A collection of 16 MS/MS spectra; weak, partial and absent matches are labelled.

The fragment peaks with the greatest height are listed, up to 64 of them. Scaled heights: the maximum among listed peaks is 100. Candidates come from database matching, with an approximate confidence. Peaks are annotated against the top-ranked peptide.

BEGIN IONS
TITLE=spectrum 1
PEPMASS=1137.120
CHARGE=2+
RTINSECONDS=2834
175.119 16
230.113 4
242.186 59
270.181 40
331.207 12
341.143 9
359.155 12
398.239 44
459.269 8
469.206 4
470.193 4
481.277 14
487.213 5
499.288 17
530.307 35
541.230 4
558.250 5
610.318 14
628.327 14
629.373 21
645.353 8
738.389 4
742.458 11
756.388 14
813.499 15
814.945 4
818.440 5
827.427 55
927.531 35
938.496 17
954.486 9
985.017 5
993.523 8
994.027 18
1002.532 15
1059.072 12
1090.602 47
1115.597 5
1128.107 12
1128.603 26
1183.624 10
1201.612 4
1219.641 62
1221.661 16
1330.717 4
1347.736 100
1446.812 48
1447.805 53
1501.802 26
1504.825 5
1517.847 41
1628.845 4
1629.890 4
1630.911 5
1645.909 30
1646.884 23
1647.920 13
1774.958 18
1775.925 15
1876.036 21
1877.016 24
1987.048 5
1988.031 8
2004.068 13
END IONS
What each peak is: 175.119 (y1); 230.113 (QT internal); 242.186 (a2); 270.181 (b2); 331.207 (y3); 341.143 (QTE-18 internal); 359.155 (QTE internal); 398.239 (b3); 459.269 (y4); 481.277 (b4-18); 487.213 (QTEQ internal); 499.288 (b4); 530.307 (y5); 610.318 (y11(2+)); 628.327 (b5); 629.373 (y6); 742.458 (y7); 756.388 (b6); 813.499 (y8); 814.945 (y15-17(2+)); 827.427 (b7); 927.531 (y9); 938.496 (y17(2+)); 993.523 (y18-18(2+)); 994.027 (y18-17(2+)); 1002.532 (y18(2+)); 1059.072 (y19(2+)); 1090.602 (y10); 1128.107 (precursor-18(2+)); 1128.603 (precursor-17(2+)); 1183.624 (b10); 1219.641 (y11); 1330.717 (y12-17); 1347.736 (y12); 1446.812 (y13); 1447.805 (y13 M+1); 1517.847 (y14); 1645.909 (y15); 1774.958 (y16); 1987.048 (y18-17); 2004.068 (y18)
Assignment: [Carbamidomethyl]-VLQTEQAVKEYNALVAQGVR (prob. 0.90)
Intensity explained: 82%
Order not shown by the fragments: G18-V19

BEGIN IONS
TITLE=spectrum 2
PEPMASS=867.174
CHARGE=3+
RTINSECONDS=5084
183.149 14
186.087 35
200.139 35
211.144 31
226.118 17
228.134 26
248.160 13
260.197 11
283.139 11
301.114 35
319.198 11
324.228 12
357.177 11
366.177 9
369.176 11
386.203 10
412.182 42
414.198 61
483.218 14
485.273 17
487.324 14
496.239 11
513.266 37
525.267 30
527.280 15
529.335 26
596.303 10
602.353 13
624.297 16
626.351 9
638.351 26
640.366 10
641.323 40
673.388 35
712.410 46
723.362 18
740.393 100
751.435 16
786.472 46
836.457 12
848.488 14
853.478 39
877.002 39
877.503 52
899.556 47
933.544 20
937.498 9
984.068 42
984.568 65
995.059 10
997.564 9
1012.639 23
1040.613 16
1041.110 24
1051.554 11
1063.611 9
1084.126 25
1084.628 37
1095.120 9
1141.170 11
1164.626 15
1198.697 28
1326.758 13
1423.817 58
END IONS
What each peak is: 183.149 (IP-28 internal); 186.087 (GAG internal); 200.139 (a2); 211.144 (IP internal); 226.118 (PGA internal); 228.134 (b2); 260.197 (y2); 283.139 (PGAG internal); 301.114 (ADN internal); 324.228 (IPL internal); 357.177 (b3); 386.203 (a4); 412.182 (PGAGE internal); 414.198 (b4); 485.273 (a5); 487.324 (y4); 513.266 (b5); 525.267 (PGAGEI internal); 602.353 (y5); 624.297 (b6-17); 641.323 (b6); 673.388 (y6); 712.410 (y14(2+)); 723.362 (b7-17); 740.393 (b7); 786.472 (y7); 836.457 (b8-17); 853.478 (b8); 899.556 (y8); 1012.639 (y9); 1063.611 (b10); 1198.697 (y11); 1326.758 (y13); 1423.817 (y14)
Assignment: [Carbamidomethyl]-GIEGVQVIPLIPGAGEIIIADNIIK (prob. 0.65) / another sequence or form (prob. 0.35)

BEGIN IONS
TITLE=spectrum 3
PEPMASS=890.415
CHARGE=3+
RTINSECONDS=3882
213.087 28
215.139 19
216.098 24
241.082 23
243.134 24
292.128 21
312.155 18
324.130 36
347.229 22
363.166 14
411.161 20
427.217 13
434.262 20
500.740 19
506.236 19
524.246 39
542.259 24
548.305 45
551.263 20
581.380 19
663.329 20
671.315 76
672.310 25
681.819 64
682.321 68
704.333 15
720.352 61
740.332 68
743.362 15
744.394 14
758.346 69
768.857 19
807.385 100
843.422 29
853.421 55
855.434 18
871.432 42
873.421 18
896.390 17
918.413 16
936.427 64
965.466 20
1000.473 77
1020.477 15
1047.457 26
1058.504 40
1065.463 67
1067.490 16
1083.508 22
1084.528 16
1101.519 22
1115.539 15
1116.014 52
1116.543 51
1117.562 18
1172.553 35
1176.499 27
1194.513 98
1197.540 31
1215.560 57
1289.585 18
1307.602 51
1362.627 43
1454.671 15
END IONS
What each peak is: 215.139 (LE-28 internal); 216.098 (TN internal); 243.134 (LE internal); 324.130 (b2); 347.229 (y3); 363.166 (TNF internal); 411.161 (b3); 427.217 (b7-18(2+)); 434.262 (y4); 500.740 (b8(2+)); 506.236 (b4-18); 524.246 (b4); 542.259 (b9-18(2+)); 548.305 (y5); 551.263 (b9(2+)); 663.329 (y6); 671.315 (b5); 681.819 (b11(2+)); 682.321 (b11(2+) M+1); 720.352 (y7); 740.332 (b6-18); 758.346 (b6); 807.385 (y8); 853.421 (b7-18); 871.432 (b7); 918.413 (y9-18); 936.427 (y9); 1000.473 (b8); 1047.457 (y10-18); 1065.463 (y10); 1083.508 (b9-18); 1101.519 (b9); 1176.499 (y11-18); 1194.513 (y11); 1215.560 (b10); 1289.585 (y12-18); 1307.602 (y12); 1362.627 (b11); 1454.671 (y13)
Assignment: H[Carbamidomethyl]ESLFSLETNFLEEESGDNSSLK (prob. 0.50) / HE[Carbamidomethyl]SLFSLETNFLEEESGDNSSLK (prob. 0.15) / [Carbamidomethyl]-HESLFSLETNFLEEESGDNSSLK (prob. 0.05) / another sequence or form (prob. 0.30)

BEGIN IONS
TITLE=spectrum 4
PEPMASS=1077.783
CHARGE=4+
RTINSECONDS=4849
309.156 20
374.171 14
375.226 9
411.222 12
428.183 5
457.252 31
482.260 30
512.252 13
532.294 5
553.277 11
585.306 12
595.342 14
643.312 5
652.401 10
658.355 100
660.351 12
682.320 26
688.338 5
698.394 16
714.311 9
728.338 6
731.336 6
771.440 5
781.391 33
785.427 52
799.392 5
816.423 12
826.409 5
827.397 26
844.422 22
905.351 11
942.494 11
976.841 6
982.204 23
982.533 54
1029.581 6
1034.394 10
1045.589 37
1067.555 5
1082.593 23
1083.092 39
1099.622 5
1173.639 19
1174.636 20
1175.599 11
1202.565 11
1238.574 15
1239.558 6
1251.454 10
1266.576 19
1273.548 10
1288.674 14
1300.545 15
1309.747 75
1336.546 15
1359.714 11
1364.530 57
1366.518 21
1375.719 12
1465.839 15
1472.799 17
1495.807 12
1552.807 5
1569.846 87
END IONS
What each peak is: 309.156 (PPN internal); 374.171 (PFE internal); 411.222 (PLAE internal); 428.183 (b4-98); 457.252 (y4); 482.260 (PLAEA internal); 553.277 (PPNPF internal); 585.306 (y5); 595.342 (PLAEAI internal); 682.320 (b12-98(2+)); 698.394 (y6); 785.427 (y14(2+)); 982.204 (y27(3+)); 982.533 (y27(3+) M+1); 1034.394 (b8); 1045.589 (y9); 1082.593 (y20(2+)); 1083.092 (y20(2+) M+1); 1173.639 (y10); 1174.636 (y10 M+1); 1251.454 (b10); 1266.576 (b11-98); 1288.674 (y11); 1300.545 (b11-64); 1336.546 (a11); 1359.714 (y12); 1364.530 (b11); 1375.719 (y25(2+)); 1472.799 (y13); 1552.807 (y14-17); 1569.846 (y14)
Assignment: RSDS[Phospho]M[Oxidation]TFLGC[Carbamidomethyl]IPPNPFEVPLAEAIPLADQPHLLQPNAR (prob. 0.35) / RS[Phospho]DSM[Oxidation]TFLGC[Carbamidomethyl]IPPNPFEVPLAEAIPLADQPHLLQPNAR (prob. 0.30) / RSDSM[Oxidation]T[Phospho]FLGC[Carbamidomethyl]IPPNPFEVPLAEAIPLADQPHLLQPNAR (prob. 0.20) / another sequence or form (prob. 0.15)

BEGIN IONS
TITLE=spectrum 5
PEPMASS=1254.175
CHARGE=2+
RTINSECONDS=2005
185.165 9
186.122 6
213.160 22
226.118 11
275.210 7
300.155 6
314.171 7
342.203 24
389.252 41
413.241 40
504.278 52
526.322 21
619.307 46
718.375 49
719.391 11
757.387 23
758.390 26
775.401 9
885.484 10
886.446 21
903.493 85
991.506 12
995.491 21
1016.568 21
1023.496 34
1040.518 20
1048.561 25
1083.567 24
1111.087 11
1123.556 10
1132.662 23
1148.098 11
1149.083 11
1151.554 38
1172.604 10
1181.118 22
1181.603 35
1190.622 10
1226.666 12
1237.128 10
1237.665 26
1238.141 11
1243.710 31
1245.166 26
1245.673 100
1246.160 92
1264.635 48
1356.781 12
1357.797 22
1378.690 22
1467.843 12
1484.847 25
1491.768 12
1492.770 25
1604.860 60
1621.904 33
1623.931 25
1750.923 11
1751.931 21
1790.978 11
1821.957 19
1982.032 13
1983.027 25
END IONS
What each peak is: 185.165 (a2); 213.160 (b2); 275.210 (y2); 300.155 (VEA internal); 314.171 (EAL internal); 342.203 (b3); 389.252 (y3); 413.241 (b4); 504.278 (y4); 526.322 (b5); 619.307 (y5); 718.375 (y6); 757.387 (b7); 885.484 (y7-18); 886.446 (b8); 903.493 (y7); 991.506 (y16(2+)); 1016.568 (y8); 1023.496 (b9); 1083.567 (y18(2+)); 1123.556 (a10); 1148.098 (y19(2+)); 1151.554 (b10); 1172.604 (b20-17(2+)); 1181.118 (b20(2+)); 1226.666 (y10-17); 1243.710 (y10); 1245.166 (precursor-18(2+)); 1245.673 (precursor-17(2+)); 1264.635 (b11); 1356.781 (y11); 1378.690 (b12); 1467.843 (y12-17); 1484.847 (y12); 1491.768 (b13); 1604.860 (b14); 1621.904 (y13); 1750.923 (y14); 1751.931 (y14 M+1); 1821.957 (y15); 1982.032 (y16); 1983.027 (y16 M+1)
Assignment: LVEALC[Carbamidomethyl]AEHQINLIK[Carbamidomethyl]VDDNKK (prob. 0.75) / another sequence or form (prob. 0.25)

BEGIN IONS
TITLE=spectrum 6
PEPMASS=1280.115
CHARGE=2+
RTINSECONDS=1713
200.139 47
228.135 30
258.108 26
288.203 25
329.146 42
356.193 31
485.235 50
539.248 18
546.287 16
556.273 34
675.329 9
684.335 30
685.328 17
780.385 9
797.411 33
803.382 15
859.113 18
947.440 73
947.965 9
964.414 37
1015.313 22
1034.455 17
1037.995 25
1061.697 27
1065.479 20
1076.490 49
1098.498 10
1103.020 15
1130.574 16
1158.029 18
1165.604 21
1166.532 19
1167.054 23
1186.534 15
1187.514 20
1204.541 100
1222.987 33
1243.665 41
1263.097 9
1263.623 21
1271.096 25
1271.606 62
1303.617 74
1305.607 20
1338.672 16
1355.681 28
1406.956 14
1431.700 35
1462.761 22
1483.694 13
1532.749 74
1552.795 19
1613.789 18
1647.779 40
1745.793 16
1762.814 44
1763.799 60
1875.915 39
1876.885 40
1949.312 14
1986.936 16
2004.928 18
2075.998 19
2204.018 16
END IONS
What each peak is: 200.139 (a2); 228.135 (b2); 258.108 (QE internal); 288.203 (y2); 329.146 (QEA internal); 356.193 (b3); 485.235 (b4); 539.248 (b5-17); 546.287 (y4); 556.273 (b5); 675.329 (y5); 684.335 (b6); 780.385 (b7-17); 797.411 (b7); 803.382 (y6); 947.440 (y8); 1037.995 (y18(2+)); 1076.490 (y9); 1158.029 (y20-17(2+)); 1166.532 (y20(2+)); 1186.534 (y10-18); 1187.514 (y10-17); 1204.541 (y10); 1271.096 (precursor-18(2+)); 1271.606 (precursor-17(2+)); 1303.617 (y11); 1338.672 (b12-17); 1355.681 (b12); 1431.700 (y12); 1532.749 (y13); 1647.779 (y14); 1745.793 (y15-17); 1762.814 (y15); 1875.915 (y16); 1986.936 (y17-17); 2204.018 (y19)
Assignment: [Carbamidomethyl]-GLQEAQLDDTKVQEGSQEEELR (prob. 0.60) / another sequence or form (prob. 0.40)

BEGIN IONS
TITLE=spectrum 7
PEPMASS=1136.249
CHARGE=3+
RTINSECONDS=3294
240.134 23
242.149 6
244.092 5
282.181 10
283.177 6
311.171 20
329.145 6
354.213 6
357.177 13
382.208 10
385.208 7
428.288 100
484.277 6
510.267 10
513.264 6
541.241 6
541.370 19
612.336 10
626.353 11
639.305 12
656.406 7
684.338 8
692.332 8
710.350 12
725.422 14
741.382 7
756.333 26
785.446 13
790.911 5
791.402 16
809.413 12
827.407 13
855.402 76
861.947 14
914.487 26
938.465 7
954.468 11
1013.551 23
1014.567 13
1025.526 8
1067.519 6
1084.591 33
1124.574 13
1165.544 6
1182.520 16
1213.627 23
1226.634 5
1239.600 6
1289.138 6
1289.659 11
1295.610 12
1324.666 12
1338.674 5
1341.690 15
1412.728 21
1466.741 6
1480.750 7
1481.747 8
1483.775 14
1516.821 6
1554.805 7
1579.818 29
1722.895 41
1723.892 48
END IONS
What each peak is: none
Assignment: no confident match

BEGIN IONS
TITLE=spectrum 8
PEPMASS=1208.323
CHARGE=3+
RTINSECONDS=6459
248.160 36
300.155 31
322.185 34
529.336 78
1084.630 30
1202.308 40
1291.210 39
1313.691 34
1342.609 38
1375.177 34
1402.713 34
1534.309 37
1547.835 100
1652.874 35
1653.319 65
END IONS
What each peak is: 248.160 (y2); 300.155 (b3); 529.336 (y5); 1202.308 (precursor-17(3+)); 1342.609 (b13); 1652.874 (y32-18(2+))
Assignment: DLALADEASRNADLSITLGTSLQIRPSGNLPLATK via the M+1 peak (prob. 0.45) / DLALADEASRNADLSITLGTSLQIRPSGN[Deamidated]LPLATK (prob. 0.05) / DLALADEASRNADLSITLGTSLQ[Deamidated]IRPSGNLPLATK (prob. 0.05) / another sequence or form (prob. 0.45)

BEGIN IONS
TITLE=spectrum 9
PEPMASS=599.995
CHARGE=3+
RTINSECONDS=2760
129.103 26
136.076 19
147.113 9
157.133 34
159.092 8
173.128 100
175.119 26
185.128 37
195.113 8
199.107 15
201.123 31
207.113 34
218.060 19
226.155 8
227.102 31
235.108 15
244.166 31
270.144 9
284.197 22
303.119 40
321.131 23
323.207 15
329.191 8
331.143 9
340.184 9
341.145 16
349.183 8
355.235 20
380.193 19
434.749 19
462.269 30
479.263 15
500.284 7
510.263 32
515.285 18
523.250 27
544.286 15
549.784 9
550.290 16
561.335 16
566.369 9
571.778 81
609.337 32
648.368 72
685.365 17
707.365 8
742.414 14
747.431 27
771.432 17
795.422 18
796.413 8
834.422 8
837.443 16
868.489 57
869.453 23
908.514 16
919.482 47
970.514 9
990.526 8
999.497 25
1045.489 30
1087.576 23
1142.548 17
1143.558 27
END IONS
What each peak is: 157.133 (a2); 175.119 (y1); 185.128 (b2); 284.197 (b3); 341.145 (ENP internal); 349.183 (y3); 355.235 (b4); 462.269 (y4); 544.286 (y10(2+)); 561.335 (y5); 648.368 (y6); 747.431 (y7); 919.482 (y8); 990.526 (y9); 1087.576 (y10)
Assignment: AIVAIENPAD[Carbamidomethyl]VSVISSR (prob. 0.75) / another sequence or form (prob. 0.25)

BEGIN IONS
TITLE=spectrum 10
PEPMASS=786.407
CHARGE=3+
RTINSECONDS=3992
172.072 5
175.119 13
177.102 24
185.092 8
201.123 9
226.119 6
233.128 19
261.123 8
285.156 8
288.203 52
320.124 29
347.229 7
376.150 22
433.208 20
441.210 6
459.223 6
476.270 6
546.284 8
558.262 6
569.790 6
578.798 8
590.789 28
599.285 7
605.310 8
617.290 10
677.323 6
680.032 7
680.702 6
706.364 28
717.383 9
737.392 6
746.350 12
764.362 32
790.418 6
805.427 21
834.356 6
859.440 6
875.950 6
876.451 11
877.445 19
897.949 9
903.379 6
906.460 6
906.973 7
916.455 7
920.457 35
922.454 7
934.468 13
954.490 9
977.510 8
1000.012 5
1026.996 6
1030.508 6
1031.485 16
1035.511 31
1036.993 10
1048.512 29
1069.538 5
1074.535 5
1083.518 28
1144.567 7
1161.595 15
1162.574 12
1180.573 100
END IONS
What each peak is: 175.119 (y1); 177.102 (a1); 288.203 (y2); 320.124 (b2); 433.208 (b3); 569.790 (y9-18(2+)); 578.798 (y9(2+)); 680.032 (y16(3+)); 897.949 (y14-17(2+)); 906.460 (y14(2+)); 954.490 (y15-17(2+)); 1026.996 (b16-17(2+)); 1035.511 (b16(2+))
Assignment: [Carbamidomethyl]-FDLLWLIQDRPDRDNDLR (prob. 0.35) / another sequence or form (prob. 0.65)

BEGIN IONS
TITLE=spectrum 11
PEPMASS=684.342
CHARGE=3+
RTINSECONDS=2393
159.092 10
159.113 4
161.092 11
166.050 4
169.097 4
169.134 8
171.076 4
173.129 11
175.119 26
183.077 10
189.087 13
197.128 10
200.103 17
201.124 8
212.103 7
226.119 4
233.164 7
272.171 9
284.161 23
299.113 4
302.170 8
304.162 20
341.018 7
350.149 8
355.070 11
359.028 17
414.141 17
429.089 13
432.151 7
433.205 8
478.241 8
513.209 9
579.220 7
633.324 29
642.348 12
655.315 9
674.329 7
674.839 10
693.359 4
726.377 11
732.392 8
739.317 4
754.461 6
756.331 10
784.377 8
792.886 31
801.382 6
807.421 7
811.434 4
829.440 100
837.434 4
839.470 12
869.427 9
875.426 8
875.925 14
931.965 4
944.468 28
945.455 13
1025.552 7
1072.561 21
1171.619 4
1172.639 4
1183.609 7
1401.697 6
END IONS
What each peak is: 159.092 (immonium W); 161.092 (a2); 169.134 (PV-28 internal); 171.076 (b2-18); 173.129 (SI-28 internal); 175.119 (y1); 189.087 (b2); 197.128 (PV internal); 201.124 (SI internal); 284.161 (b3-18); 302.170 (b3); 304.162 (y2); 350.149 (FW[Oxidation] internal); 432.151 (W[Oxidation]ND internal); 433.205 (y3); 579.220 (FW[Oxidation]ND internal); 633.324 (y5); 732.392 (y6); 792.886 (y13-18(2+)); 811.434 (y7-18); 829.440 (y7); 875.426 (y14(2+)); 875.925 (y14(2+) M+1); 931.965 (y15(2+)); 944.468 (y8); 1072.561 (y9); 1171.619 (y10)
Assignment: TSIFW[Oxidation]NDVKDPVSIEER (prob. 0.70) / another sequence or form (prob. 0.30)

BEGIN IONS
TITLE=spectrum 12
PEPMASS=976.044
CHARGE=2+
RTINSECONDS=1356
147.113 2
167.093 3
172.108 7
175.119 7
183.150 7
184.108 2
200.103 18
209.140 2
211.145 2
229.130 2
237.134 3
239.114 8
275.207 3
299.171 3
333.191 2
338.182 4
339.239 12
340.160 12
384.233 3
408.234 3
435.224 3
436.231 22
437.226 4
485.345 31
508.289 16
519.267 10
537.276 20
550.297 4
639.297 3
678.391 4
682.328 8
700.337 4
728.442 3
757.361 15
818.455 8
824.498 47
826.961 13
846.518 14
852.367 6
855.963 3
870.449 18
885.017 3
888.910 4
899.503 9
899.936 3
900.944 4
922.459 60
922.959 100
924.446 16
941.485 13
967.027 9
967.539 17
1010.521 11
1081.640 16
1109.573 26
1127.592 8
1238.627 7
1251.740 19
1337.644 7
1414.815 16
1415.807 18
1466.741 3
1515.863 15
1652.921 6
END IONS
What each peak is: 147.113 (y1); 172.108 (a2); 183.150 (PL-28 internal); 200.103 (b2); 209.140 (VH-28 internal); 211.145 (PL internal); 237.134 (VH internal); 239.114 (HT internal); 275.207 (y2); 299.171 (b3); 338.182 (VHT internal); 339.239 (PLK internal); 340.160 (PNQ internal); 408.234 (a4); 435.224 (TYGI internal); 436.231 (b4); 485.345 (y4); 519.267 (b5-18); 537.276 (b5); 550.297 (PNQPL internal); 678.391 (PNQPLK internal); 682.328 (b6-18); 700.337 (b6); 757.361 (b7); 818.455 (y15-17(2+)); 824.498 (y7); 826.961 (y15(2+)); 870.449 (b8); 941.485 (b9); 967.027 (precursor-18(2+)); 967.539 (precursor-17(2+)); 1081.640 (y10); 1109.573 (b11-18); 1127.592 (b11); 1251.740 (y12); 1414.815 (y13); 1415.807 (y13 M+1); 1466.741 (b14); 1515.863 (y14); 1652.921 (y15)
Assignment: [Carbamidomethyl]-AAVHTYGIASVPNQPLKK (prob. 0.70) / another sequence or form (prob. 0.30)

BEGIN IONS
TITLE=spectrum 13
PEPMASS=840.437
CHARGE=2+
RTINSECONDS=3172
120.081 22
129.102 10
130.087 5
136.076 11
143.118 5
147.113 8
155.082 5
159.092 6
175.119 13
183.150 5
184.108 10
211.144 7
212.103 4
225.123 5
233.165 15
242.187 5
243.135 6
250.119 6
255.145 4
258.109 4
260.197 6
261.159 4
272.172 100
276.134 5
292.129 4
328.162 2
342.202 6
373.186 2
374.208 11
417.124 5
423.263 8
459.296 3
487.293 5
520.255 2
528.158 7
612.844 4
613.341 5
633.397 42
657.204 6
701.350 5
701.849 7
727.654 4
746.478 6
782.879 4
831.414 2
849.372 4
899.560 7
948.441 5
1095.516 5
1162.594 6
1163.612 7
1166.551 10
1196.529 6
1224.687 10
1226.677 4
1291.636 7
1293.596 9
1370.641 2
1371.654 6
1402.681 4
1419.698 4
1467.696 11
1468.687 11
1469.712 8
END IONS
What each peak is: 120.081 (immonium F); 129.102 (y1-18); 130.087 (y1-17); 136.076 (immonium Y); 147.113 (y1); 233.165 (a2); 242.187 (y2-18); 260.197 (y2); 261.159 (b2); 374.208 (PLY internal); 417.124 (ED[Carbamidomethyl]D internal); 423.263 (y3); 487.293 (IPLY internal); 633.397 (y5); 701.350 (y11-18(2+)); 701.849 (y11-18(2+) M+1); 746.478 (y6); 831.414 (precursor-18(2+)); 1162.594 (y9); 1291.636 (y10); 1402.681 (y11-17); 1419.698 (y11)
Assignment: LFQED[Carbamidomethyl]DEIPLYLK (prob. 0.15) / LFQEDD[Carbamidomethyl]EIPLYLK (prob. 0.15) / LFQEDDE[Carbamidomethyl]IPLYLK (prob. 0.10) / another sequence or form (prob. 0.60)

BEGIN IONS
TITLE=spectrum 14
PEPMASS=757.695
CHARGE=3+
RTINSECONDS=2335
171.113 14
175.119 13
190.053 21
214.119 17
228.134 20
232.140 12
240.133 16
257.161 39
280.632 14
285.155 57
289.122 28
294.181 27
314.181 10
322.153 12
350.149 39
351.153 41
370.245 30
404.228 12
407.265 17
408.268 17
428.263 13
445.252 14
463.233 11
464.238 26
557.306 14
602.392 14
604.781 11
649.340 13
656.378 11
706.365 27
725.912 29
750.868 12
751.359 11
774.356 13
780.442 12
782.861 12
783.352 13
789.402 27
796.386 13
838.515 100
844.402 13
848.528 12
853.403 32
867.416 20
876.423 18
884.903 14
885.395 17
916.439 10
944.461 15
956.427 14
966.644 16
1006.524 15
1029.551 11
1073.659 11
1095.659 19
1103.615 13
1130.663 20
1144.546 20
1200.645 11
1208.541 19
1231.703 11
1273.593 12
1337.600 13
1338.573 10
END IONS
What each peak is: 171.113 (b2); 175.119 (y1); 228.134 (b3); 232.140 (y2); 257.161 (a4); 285.155 (b4); 314.181 (y3-17); 445.252 (y5); 649.340 (y7); 706.365 (y8); 789.402 (y9-64); 853.403 (y9)
Assignment: IGGGIGFGGLEAM[Carbamidomethyl]NSM[Oxidation]GGFGGVGR (prob. 0.20) / [Carbamidomethyl]-IGGGIGFGGLEAMNSM[Oxidation]GGFGGVGR (prob. 0.10) / another sequence or form (prob. 0.70)

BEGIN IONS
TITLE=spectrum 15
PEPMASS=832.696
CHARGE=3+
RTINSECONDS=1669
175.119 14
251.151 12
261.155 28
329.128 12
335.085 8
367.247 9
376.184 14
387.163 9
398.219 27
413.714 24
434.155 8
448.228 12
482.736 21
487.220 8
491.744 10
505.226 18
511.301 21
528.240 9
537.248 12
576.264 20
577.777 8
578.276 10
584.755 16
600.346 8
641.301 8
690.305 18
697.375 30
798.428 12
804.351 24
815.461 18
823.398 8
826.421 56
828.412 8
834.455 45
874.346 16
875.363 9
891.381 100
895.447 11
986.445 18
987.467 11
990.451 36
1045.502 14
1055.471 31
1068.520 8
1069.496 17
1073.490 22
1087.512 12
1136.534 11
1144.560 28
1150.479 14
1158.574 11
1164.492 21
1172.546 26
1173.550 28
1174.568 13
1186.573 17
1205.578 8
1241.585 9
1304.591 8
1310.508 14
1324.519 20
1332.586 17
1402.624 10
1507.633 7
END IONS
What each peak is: none
Assignment: no reliable match

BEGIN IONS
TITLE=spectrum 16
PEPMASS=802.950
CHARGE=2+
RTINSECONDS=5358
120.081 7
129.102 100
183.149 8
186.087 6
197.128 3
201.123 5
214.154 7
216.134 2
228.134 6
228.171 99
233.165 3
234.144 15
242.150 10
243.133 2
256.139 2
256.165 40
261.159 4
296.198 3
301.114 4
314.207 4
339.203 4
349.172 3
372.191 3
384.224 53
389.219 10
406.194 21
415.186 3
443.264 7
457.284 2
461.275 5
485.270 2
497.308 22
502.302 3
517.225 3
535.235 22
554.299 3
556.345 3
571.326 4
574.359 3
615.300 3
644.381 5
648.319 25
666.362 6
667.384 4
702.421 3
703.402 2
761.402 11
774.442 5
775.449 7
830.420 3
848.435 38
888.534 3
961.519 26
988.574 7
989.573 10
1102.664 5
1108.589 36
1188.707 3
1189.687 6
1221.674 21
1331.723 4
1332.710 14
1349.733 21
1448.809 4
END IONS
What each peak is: 120.081 (immonium F); 129.102 (a1); 201.123 (IS internal); 214.154 (QL-28 internal); 216.134 (y2-18); 228.134 (VQ internal); 228.171 (a2); 233.165 (LF-28 internal); 234.144 (y2); 242.150 (QL internal); 243.133 (LE internal); 256.165 (b2); 261.159 (LF internal); 296.198 (ISL-18 internal); 314.207 (ISL internal); 349.172 (y3); 384.224 (b3); 389.219 (QLF internal); 406.194 (y4); 461.275 (LFIS internal); 497.308 (b4); 502.302 (QLFI internal); 517.225 (y5-18); 535.235 (y5); 644.381 (b5); 648.319 (y6); 666.362 (y12-18(2+)); 761.402 (y7); 830.420 (y8-18); 848.435 (y8); 961.519 (y9); 1108.589 (y10); 1221.674 (y11); 1331.723 (y12-18); 1332.710 (y12-17); 1349.733 (y12); 1448.809 (y13)
Assignment: [Carbamidomethyl]-VVQLFISLLEGDSK (prob. 0.85) / another sequence or form (prob. 0.15)
Intensity explained: 85%
Order not shown by the fragments: S13-K14

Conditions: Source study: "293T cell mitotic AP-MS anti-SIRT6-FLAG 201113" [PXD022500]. The sample analysed here came from Homo sapiens. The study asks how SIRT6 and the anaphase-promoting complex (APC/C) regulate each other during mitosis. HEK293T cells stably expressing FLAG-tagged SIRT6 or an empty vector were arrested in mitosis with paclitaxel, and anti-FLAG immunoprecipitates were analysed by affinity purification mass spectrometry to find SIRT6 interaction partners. The sample: strain: HEK293T; material: cells; treatment: paclitaxel (mitotic arrest); time: mitosis; medium: DMEM with 10% fetal bovine serum; extract: anti-FLAG immunoprecipitation, in-gel digest. Cleaved with trypsin. The instrument in this experiment was Q Exactive HF; ions were fragmented by HCD.